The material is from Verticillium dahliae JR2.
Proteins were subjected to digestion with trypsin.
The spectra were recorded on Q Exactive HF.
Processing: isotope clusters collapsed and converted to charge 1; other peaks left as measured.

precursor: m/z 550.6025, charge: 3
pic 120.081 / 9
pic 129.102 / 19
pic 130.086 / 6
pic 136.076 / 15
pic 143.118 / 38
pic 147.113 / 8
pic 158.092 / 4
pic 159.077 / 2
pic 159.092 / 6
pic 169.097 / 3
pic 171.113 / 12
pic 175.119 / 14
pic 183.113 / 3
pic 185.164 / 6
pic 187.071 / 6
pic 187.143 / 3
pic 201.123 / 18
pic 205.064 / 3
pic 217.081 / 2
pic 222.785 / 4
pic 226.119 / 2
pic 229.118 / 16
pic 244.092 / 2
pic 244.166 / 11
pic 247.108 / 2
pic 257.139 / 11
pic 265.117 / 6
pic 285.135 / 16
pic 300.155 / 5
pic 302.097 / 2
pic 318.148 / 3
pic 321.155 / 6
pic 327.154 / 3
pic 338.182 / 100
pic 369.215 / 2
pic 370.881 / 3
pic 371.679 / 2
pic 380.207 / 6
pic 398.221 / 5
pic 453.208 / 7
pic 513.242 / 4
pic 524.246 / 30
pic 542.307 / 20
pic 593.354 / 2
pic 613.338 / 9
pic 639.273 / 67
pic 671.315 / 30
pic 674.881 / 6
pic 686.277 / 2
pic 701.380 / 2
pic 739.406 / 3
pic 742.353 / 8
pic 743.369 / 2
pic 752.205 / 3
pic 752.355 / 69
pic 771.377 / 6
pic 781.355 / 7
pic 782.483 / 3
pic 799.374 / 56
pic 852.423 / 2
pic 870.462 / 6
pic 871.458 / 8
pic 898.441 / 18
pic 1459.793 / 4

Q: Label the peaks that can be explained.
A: y1 +R = 175.119; y2 +Y = 338.182; y3 +D = 453.208; y4 +A = 524.246; y5 +D = 639.273; y6 +I = 752.355; b2 +HF = 285.135; b3 +I = 398.221; b4 +D = 513.242; b6 +TG = 671.315; b7 +A = 742.353; b7++ = 371.679; b8 +G = 799.374; b9 +V = 898.441; y1-NH3 = 158.092; y2-NH3 = 321.155; b3-H2O = 380.207; b6-H2O++ = 327.154; b8-H2O = 781.355; a2 = 257.139; a8 = 771.377; internal-TG = 159.077; internal-DA = 187.071; internal-ID-CO = 201.123; internal-DT = 217.081; internal-ID = 229.118; internal-IDA = 300.155; internal-DAD = 302.097; Imm-F = 120.081; Imm-Y = 136.076

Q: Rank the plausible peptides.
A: HFIDTGAGVIDADYR [99%]